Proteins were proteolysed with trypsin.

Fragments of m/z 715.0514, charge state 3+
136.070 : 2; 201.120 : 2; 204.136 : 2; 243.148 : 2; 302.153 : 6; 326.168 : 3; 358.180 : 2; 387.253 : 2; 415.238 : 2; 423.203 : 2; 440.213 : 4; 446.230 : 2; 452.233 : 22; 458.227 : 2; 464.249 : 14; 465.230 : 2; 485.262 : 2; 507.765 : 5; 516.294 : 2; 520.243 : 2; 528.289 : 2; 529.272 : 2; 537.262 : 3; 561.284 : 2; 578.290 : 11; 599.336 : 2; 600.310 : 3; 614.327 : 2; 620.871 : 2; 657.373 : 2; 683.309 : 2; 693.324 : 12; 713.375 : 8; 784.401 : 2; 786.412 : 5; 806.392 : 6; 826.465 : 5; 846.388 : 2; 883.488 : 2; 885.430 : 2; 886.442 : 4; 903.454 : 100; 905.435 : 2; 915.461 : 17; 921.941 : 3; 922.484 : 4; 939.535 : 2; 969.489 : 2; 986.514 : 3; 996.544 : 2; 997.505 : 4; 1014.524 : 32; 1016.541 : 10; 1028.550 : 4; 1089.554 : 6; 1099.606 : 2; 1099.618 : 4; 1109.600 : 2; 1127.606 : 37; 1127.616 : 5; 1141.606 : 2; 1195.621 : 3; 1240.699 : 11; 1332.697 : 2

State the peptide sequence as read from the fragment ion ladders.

The precursor sits at m/z 715.0514 with charge 3+, so the neutral mass is 2142.132 Da.

y ladder (C-terminus first), start = water + proton (19.018):
y2 204.136: +185.118 = possibly G + K (order not shown)
y4 464.249: +260.113 = possibly L/I + M(+15.99), or P + Y (order not shown)
y5 578.290: +114.041 = N
y6 693.324: +115.034 = D
y7 806.392: +113.068 = L/I
y8 903.454: +97.062 = P
y9 1016.541: +113.087 = L/I
Interval from the last y ion to the full peptide (MH+): 1126.60 = a gap, left open

b ladder, read from the N-terminal end, beginning with a proton (1.007):
b? 302.153: +301.146 = a gap, left open
b? 415.238: +113.085 = L/I
b? 529.272: +114.034 = N
b? 657.373: +128.101 = K
b? 786.412: +129.039 = E
b? 915.461: +129.049 = E
b? 1014.524: +99.063 = V
b? 1127.616: +113.092 = L/I
b? 1240.699: +113.083 = L/I

From these steps alone: {301.146}LNKEEVLLPLDN{260.113}{185.118}. L is written for L/I.

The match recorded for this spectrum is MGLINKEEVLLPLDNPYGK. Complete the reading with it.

Gap 301.146 -> MGL (301.146)
Gap 260.113 -> PY (260.116)
Gap 185.118 -> GK (185.116)
Whole peptide: calculated 2142.139 Da, measured 2142.132.

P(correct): 0.99
Identified fragments: y2 (204.14), internal NK (243.15), b3 (302.15), internal PLD (326.17), b4 (415.24), internal PLDN (440.21), y8^2 (452.23), b8^2 (458.23), y4 (464.25), b9^2 (507.77), b5 (529.27), internal PLDNP (537.26), y5 (578.29), b6 (657.37), y6 (693.32), b7 (786.41), y7 (806.39), y8-H2O (885.43), y8-NH3 (886.44), y8 (903.45), b8 (915.46), b9-NH3 (997.51), b9 (1014.52), y9 (1016.54), a10 (1099.62), b10-H2O (1109.60), b10 (1127.62), b11 (1240.70)